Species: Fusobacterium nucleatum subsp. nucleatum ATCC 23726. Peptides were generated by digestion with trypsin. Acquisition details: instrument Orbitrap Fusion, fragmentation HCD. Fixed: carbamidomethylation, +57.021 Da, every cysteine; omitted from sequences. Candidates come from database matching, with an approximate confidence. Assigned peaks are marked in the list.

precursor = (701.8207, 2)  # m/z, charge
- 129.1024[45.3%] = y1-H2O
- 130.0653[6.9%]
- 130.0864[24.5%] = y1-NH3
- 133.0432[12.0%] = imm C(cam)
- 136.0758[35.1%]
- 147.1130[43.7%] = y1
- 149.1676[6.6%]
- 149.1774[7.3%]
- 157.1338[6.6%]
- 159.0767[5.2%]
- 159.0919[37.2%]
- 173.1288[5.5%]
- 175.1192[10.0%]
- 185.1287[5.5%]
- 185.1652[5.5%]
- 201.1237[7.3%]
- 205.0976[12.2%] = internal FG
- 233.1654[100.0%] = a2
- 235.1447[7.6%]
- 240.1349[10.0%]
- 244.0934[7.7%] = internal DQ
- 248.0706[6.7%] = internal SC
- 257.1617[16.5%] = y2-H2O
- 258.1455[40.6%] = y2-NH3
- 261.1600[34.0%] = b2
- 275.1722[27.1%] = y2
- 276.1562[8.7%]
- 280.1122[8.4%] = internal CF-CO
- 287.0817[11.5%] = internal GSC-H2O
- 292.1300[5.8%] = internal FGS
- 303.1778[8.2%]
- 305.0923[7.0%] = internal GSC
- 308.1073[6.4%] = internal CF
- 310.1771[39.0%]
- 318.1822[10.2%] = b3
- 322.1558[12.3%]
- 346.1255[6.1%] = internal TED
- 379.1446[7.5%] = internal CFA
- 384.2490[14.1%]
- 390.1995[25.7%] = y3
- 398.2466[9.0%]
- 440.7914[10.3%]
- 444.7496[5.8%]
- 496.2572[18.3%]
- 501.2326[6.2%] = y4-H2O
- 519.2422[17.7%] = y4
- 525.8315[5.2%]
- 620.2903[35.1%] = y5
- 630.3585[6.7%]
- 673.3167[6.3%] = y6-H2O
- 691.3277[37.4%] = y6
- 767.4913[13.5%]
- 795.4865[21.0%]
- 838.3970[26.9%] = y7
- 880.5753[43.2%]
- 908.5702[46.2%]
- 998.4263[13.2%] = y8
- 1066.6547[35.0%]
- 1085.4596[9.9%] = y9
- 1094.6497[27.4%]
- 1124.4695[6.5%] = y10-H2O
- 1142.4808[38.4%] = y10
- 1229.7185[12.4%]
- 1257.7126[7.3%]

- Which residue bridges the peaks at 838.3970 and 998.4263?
  With a residue mass of 160.0306, cysteine (C) with carbamidomethylation matches the gap of 160.0293.

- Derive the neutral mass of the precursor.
  That works out to 1401.627 Da: (m/z − 1.00728) × 2.

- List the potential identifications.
  LFGSCFATEDQK - secure, 99%

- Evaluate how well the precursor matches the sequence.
  The calculated m/z comes out at 701.8190, for an error of +2.4 ppm.

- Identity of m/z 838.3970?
  The signal at m/z 838.3970 is annotated y7: the last 7 residues (FATEDQK), charge 1+.

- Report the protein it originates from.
  Enoyl-CoA hydratase/isomerase family protein (crt, D5RAC1), residues 229 to 240.

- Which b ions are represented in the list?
  b2 and b3.